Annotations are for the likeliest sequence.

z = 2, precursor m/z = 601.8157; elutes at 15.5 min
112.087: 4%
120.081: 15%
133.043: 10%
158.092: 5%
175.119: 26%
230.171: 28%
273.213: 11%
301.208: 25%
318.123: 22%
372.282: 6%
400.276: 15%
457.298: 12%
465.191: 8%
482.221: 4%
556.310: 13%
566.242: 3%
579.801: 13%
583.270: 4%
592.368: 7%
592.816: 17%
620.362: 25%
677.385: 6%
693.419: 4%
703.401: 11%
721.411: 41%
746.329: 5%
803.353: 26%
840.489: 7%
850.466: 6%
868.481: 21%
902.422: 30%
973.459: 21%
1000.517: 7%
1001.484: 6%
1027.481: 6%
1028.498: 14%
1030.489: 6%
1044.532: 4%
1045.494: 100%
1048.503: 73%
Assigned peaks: 175.119 -> y1 +R; 482.221 -> y3 +FC(+57.02); 583.270 -> y4 +T; 746.329 -> y5 +Y; 803.353 -> y6 +G; 902.422 -> y7 +V; 301.208 -> b1 +(+229.16)-A; 400.276 -> b2 +V; 457.298 -> b3 +G; 620.362 -> b4 +Y; 721.411 -> b5 +T; 868.481 -> b6 +F; 158.092 -> y1-NH3; 318.123 -> y2-NH3; 465.191 -> y3-NH3; 566.242 -> y4-NH3; 703.401 -> b5-H2O; 850.466 -> b6-H2O; 273.213 -> a1; 372.282 -> a2; 592.368 -> a4; 693.419 -> a5; 840.489 -> a6; 592.816 -> p-H2O++; 112.087 -> Imm-R-NH3; 120.081 -> Imm-F; 133.043 -> Imm-C(cam); 230.171 -> intact tag
Candidate sequences:
#1 (+229.16)-AVGYTFC(+57.02)R	confident, 99%
Modifications: a TMT 6/10/11-plex tag on the N-terminus and carbamidomethylation on C7; Taxon: Chlamydomonas reinhardtii

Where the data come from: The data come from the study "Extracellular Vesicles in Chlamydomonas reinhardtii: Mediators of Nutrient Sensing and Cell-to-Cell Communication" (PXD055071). Sample species: Chlamydomonas reinhardtii. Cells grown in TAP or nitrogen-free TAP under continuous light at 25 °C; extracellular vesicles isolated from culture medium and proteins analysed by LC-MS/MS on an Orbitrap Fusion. Sample details: material: extracellular vesicles from culture medium. Enzymatic digestion was performed using trypsin. The mass spectrometer used was Orbitrap Fusion, with HCD as the fragmentation method.